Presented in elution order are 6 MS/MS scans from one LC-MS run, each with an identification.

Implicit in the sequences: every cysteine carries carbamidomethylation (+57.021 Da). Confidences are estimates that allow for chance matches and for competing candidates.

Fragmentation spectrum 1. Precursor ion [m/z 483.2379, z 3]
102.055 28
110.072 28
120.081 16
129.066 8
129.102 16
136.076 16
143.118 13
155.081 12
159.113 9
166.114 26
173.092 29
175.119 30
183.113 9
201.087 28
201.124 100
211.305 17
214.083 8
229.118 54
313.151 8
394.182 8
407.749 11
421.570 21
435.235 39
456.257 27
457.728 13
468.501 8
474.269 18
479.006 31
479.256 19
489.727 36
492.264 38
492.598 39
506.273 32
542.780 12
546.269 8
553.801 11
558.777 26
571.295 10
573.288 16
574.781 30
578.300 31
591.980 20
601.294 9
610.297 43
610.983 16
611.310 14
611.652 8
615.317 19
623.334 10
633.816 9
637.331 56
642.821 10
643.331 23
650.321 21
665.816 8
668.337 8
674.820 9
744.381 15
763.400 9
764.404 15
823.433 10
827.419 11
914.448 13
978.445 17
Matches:
  VEAGLSM[Oxidation]THAPYR, near certain, 99%
Error: -0.5 ppm | From protein: Probable extra-cytoplasmic solute receptor (H16_B1280, Q0K1Q4) | Protein positions: 177-189 | Residues whose order the peaks leave open: S6-M7, P11-Y12
Peak labels: 175.119: y1, 435.235: y3, 506.273: y4, 643.331: y5, 744.381: y6, 978.445: y8, 489.727: y8^2, 546.269: y9^2, 574.781: y10^2, 610.297: y11^2, 674.820: y12^2, 229.118: b2, 827.419: y7-64, 914.448: y8-64, 457.728: y8-64^2, 542.780: y10-64^2, 578.300: y11-64^2, 601.294: y11-18^2, 642.821: y12-64^2, 665.816: y12-18^2, 201.124: a2, 102.055: imm(E), 110.072: imm(H), 136.076: imm(Y)

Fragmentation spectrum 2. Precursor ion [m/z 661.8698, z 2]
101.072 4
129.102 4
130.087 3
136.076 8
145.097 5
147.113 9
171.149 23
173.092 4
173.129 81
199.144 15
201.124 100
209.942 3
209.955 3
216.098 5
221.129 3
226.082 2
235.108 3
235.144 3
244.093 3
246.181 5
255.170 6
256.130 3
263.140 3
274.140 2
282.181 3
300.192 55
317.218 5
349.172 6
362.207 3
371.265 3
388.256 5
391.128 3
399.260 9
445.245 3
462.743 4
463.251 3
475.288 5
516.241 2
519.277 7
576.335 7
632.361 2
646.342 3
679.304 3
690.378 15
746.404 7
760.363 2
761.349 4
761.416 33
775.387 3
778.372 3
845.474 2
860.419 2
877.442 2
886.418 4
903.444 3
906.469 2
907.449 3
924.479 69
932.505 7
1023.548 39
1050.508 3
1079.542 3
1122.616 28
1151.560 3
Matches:
  TVVVYANTSAAVK, near certain, 99%
Error: +0.7 ppm | From protein: Quinolinate synthase (nadA, Q0K7A8) | Protein positions: 153-165 | Residues whose order the peaks leave open: T1-V2
Peak labels: 147.113: y1, 246.181: y2, 317.218: y3, 388.256: y4, 475.288: y5, 576.335: y6, 690.378: y7, 761.416: y8, 924.479: y9, 462.743: y9^2, 1023.548: y10, 1122.616: y11, 201.124: b2, 300.192: b3, 399.260: b4, 129.102: y1-18, 130.087: y1-17, 906.469: y9-18, 907.449: y9-17, 282.181: b3-18, 173.129: a2, 371.265: a4, 171.149: internal-VV-28, 199.144: internal-VV, 216.098: internal-NT, 235.108: internal-YA, 235.144: internal-VY-28, 263.140: internal-VY, 362.207: internal-VVY, 136.076: imm(Y)
Further peaks fit a co-eluting peptide: NEM[Oxidation]SVNIGISDK (2+, m/z 661.82): 244.093: b2, 349.172: y3, 391.128: b3, 519.277: y5, 632.361: y6, 746.404: y7, 845.474: y8, 932.505: y9, 1079.542: y10

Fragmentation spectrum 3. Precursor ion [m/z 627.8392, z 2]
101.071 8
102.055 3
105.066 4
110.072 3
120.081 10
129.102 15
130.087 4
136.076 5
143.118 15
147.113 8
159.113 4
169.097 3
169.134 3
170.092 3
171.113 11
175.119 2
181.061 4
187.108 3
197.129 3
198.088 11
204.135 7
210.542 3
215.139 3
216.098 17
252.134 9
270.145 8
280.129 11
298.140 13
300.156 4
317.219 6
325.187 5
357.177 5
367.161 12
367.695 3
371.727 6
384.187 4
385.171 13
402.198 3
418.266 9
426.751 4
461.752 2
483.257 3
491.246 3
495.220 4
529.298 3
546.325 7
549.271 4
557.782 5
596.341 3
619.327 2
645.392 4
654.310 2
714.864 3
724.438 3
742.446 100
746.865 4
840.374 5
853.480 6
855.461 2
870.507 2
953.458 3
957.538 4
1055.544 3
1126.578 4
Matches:
  KAEAYVEFLGK, very likely, 90%
Error: -1.4 ppm | From protein: Diguanylate cyclase (H16_A0969, Q0KD09) | Protein positions: 333-343 | Residues whose order the peaks leave open: E3-A4, Y5-F8
Peak labels: 147.113: y1, 204.135: y2, 317.219: y3, 855.461: y7, 1055.544: y9, 1126.578: y10, 129.102: y1-18, 130.087: y1-17, 187.108: y2-17, 619.327: precursor-17^2, 102.055: imm(E), 120.081: imm(F), 136.076: imm(Y)

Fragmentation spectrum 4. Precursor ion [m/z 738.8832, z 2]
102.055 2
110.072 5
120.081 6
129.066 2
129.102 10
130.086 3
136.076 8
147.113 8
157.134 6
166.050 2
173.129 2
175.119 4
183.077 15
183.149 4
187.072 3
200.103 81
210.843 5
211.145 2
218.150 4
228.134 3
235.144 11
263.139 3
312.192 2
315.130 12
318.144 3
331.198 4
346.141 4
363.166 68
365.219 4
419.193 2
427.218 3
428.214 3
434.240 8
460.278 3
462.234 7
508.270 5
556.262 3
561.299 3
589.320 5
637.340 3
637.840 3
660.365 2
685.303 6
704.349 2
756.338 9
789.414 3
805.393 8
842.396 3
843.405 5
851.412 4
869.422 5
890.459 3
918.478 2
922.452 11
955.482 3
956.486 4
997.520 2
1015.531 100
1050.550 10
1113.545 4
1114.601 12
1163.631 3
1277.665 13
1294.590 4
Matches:
  AQYVPITDEEALK, near certain, 99%
Error: +0.7 ppm | From protein: Tryptophan synthase beta chain (trpB, Q0K8H5) | Protein positions: 325-337 | Residues whose order the peaks leave open: A1-Q2, E10-L12
Peak labels: 147.113: y1, 460.278: y4, 589.320: y5, 704.349: y6, 805.393: y7, 918.478: y8, 1015.531: y9, 508.270: y9^2, 1114.601: y10, 1277.665: y11, 200.103: b2, 363.166: b3, 462.234: b4, 129.102: y1-18, 130.086: y1-17, 997.520: y9-18, 183.077: b2-17, 346.141: b3-17, 434.240: a4, 183.149: internal-PI-28, 211.145: internal-PI, 235.144: internal-YV-28, 263.139: internal-YV, 312.192: internal-PIT, 427.218: internal-PITD, 556.262: internal-PITDE, 685.303: internal-PITDEE, 102.055: imm(E), 136.076: imm(Y)

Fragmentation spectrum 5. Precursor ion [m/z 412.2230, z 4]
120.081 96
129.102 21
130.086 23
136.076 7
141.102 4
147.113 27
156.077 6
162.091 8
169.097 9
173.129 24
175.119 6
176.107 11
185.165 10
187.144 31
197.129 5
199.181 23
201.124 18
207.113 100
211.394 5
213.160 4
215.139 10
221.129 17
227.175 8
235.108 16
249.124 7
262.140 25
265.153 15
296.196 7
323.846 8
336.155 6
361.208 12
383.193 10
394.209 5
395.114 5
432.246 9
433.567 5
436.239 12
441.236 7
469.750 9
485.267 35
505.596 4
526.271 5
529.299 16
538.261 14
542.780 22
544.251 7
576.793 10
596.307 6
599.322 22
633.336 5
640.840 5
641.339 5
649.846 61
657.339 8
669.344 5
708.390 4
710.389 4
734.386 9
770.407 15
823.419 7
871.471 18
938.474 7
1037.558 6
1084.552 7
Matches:
  LSFTIDFRHPAVDK, near certain, 99%
Error: +0.3 ppm | From protein: UDP-3-O-acyl-N-acetylglucosamine deacetylase (lpxC, Q0K6N1) | Protein positions: 154-167 | Residues whose order the peaks leave open: L1-S2, F7-H9
Peak labels: 147.113: y1, 262.140: y2, 361.208: y3, 432.246: y4, 529.299: y5, 265.153: y5^2, 485.267: y8^2, 323.846: y8^3, 1084.552: y9, 542.780: y9^2, 599.322: y10^2, 649.846: y11^2, 433.567: y11^3, 201.124: b2, 129.102: y1-18, 130.086: y1-17, 640.840: y11-18^2, 641.339: y11-17^2, 173.129: a2, 141.102: internal-PA-28, 169.097: internal-PA, 187.144: internal-TI-28, 197.129: internal-TI-18, 207.113: internal-SF-28, 215.139: internal-TI, 221.129: internal-FT-28, 235.108: internal-SF, 249.124: internal-FT, 336.155: internal-SFT, 383.193: internal-PAVD, 441.236: internal-FRH, 120.081: imm(F)

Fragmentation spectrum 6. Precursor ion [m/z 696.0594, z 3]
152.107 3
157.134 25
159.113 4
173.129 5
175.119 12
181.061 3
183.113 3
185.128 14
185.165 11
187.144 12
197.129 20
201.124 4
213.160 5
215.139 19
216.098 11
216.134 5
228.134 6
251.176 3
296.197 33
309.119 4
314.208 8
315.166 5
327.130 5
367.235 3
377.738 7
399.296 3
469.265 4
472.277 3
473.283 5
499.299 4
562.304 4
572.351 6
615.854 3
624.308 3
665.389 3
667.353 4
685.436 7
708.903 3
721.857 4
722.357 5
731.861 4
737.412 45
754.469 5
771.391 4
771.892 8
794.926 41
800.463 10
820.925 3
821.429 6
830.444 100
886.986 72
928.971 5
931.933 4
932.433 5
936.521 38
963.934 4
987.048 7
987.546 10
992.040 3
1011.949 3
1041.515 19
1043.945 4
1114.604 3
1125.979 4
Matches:
  LTVIADGSVVYVDRVPQVR, near certain, 99%
Error: -0.9 ppm | Residues whose order the peaks leave open: V10-D13, R14-V15, P16-V18
Peak labels: 175.119: y1, 499.299: y4, 754.469: y6, 377.738: y6^2, 615.854: y10^2, 665.389: y11^2, 708.903: y12^2, 737.412: y13^2, 794.926: y14^2, 830.444: y15^2, 886.986: y16^2, 936.521: y17^2, 987.048: y18^2, 215.139: b2, 314.208: b3, 1114.604: y9-17, 197.129: b2-18, 296.197: b3-18, 187.144: a2, 173.129: internal-TV-28, 183.113: internal-TV-18, 185.165: internal-VI-28, 201.124: internal-TV, 213.160: internal-VI, 228.134: internal-QV, 987.546: y18^2 iso1
Further peaks fit a co-eluting peptide: ALESQYCGEM[Oxidation]MHSDWHDLVANIR (4+, m/z 695.31): 185.128: b2, 473.283: y4, 572.351: y5, 685.436: y6, 800.463: y7

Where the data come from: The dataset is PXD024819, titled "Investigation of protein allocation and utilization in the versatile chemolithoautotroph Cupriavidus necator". The sample originates from Cupriavidus necator H16. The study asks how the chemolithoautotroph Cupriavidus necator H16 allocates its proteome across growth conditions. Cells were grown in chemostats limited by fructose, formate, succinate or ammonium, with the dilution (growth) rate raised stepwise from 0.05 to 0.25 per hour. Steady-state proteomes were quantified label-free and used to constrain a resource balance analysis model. Conditions of this sample: strain: H16 (DSM 428); genome: GCA_000009285.2; material: whole cells; setting: chemostat steady state; medium: minimal medium, ammonium limitation (fructose carbon source); dilution rate: 0.20 per hour. Proteins were digested with trypsin. The measurements used Q Exactive HF as the mass spectrometer and HCD for fragmentation.